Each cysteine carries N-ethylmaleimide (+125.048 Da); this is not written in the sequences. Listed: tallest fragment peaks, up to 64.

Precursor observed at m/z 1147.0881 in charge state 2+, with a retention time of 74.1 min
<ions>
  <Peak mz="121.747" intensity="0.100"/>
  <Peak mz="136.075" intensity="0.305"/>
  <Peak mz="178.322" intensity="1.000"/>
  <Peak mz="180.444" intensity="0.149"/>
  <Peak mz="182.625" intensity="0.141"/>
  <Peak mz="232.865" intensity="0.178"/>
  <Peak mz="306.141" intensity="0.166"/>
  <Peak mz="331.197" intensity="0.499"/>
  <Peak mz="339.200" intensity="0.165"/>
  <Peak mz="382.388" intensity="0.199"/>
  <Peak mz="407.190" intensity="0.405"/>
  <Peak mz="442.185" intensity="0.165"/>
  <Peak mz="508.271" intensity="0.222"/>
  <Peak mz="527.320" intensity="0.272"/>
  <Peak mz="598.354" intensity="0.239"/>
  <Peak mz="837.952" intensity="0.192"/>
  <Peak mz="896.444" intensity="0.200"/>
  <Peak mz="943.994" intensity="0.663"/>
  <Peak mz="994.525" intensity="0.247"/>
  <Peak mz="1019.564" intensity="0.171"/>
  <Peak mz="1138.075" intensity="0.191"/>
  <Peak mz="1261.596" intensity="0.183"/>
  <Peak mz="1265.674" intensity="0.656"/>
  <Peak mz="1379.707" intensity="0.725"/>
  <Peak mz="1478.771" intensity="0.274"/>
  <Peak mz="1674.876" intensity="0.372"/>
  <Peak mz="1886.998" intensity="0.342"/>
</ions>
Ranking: {"AAYTPDPVVNPEDLAAAAPVPSK": "90%"}
Modifications: none; Formula: C103H161N25O34; Calculated mass: 2292.1638 Da; Mass error: -0.9 ppm; Matched intensity: 70%; Bonds covered: 9 of 22; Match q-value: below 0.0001; Order not shown by the fragments: A1-Y3, P5-D6, P7-V8, P11-A17, P19-V20, P21-K23
Peak labels: 136.075 (immonium Y), 306.141 (b3), 331.197 (y3), 339.200 (int. AAPV), 407.190 (b4), 527.320 (y5), 598.354 (y6), 837.952 (y17^2), 896.444 (b9-18), 943.994 (y19^2), 994.525 (y20^2), 1138.075 (precursor-18^2), 1265.674 (y13), 1379.707 (y14), 1478.771 (y15), 1674.876 (y17), 1886.998 (y19)

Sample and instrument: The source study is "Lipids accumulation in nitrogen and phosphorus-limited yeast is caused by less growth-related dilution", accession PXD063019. The study covers Yarrowia lipolytica and Rhodotorula toruloides. Experimental condition: strain: IFO0880; material: cells; method: label-free data-dependent acquisition, Orbitrap Fusion Lumos. Digestion was done with trypsin. For these spectra the fragmentation method was HCD.